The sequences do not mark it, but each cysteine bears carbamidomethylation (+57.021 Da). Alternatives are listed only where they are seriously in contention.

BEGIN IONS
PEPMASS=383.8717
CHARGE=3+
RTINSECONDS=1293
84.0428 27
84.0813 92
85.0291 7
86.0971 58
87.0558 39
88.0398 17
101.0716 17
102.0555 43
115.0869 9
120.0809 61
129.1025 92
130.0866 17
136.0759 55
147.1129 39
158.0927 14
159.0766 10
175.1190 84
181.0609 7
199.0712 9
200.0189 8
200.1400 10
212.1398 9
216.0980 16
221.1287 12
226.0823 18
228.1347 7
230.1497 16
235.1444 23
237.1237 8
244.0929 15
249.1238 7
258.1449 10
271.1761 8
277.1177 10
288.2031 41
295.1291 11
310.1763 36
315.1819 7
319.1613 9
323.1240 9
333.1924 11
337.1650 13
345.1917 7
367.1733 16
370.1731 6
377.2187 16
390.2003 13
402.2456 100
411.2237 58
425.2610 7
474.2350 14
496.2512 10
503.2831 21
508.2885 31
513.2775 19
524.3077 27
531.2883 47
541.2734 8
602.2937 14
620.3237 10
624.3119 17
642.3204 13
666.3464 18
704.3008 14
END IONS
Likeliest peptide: KTFNQENLR
Match probability: 99%
Molecular formula: C49H80N16O16
Precursor neutral mass: 1148.593 Da
Order not shown by the fragments: K1-T2, N4-Q5
Explained peaks: 84.0813 immonium K-NH3 | 86.0971 immonium L/I | 87.0558 immonium N | 101.0716 immonium Q | 102.0555 immonium E | 120.0809 immonium F | 158.0927 y1-NH3 | 175.1190 y1 | 212.1398 b2-H2O | 230.1497 b2 | 271.1761 y2-NH3 | 288.2031 y2 | 377.2187 b3 | 402.2456 y3 | 474.2350 b4-NH3 | 513.2775 y4-H2O | 531.2883 y4 | 602.2937 b5-NH3 | 642.3204 y5-NH3

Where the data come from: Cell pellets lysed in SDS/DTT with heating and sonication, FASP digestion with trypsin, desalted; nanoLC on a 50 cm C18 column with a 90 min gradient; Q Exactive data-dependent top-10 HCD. Recorded for this sample: organism: Treponema phagedenis; material: cell pellet. Enzyme: trypsin. Data were collected on Q Exactive.